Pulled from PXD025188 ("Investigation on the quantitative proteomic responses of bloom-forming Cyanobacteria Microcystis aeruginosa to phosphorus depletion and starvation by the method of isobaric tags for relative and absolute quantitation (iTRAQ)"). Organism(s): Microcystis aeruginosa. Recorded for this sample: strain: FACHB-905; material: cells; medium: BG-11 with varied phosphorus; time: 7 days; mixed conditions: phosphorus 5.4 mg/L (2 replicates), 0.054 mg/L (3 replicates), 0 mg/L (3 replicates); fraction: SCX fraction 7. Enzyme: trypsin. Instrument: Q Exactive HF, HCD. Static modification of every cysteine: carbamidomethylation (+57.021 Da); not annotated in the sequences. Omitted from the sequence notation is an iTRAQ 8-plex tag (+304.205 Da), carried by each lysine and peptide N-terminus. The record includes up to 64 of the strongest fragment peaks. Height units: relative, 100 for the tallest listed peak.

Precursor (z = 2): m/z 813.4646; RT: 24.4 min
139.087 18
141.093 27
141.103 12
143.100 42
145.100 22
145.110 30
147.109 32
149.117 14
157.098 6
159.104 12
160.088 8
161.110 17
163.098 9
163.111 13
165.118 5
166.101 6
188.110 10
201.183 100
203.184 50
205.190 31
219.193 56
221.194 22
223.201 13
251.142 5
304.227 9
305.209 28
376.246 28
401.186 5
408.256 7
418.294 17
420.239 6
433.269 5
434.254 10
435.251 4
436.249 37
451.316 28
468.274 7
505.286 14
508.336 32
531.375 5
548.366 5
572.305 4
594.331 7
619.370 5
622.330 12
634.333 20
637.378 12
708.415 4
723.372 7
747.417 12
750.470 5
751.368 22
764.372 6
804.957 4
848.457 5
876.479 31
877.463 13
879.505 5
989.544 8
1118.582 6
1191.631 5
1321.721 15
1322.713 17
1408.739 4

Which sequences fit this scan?
AEELEIEGK [firm]

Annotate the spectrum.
{"305.209": "cleaved tag", "376.246": "b1", "451.316": "y1", "505.286": "b2", "508.336": "y2", "619.370": "y3-H2O", "634.333": "b3", "637.378": "y3", "747.417": "b4", "750.470": "y4", "804.957": "prec-NH3^2", "879.505": "y5", "989.544": "b6", "1118.582": "b7"}

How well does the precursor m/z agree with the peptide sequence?
Theoretical m/z = 813.4639, thus error = +0.8 ppm.

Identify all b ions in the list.
b1, b2, b3, b4, b6 and b7.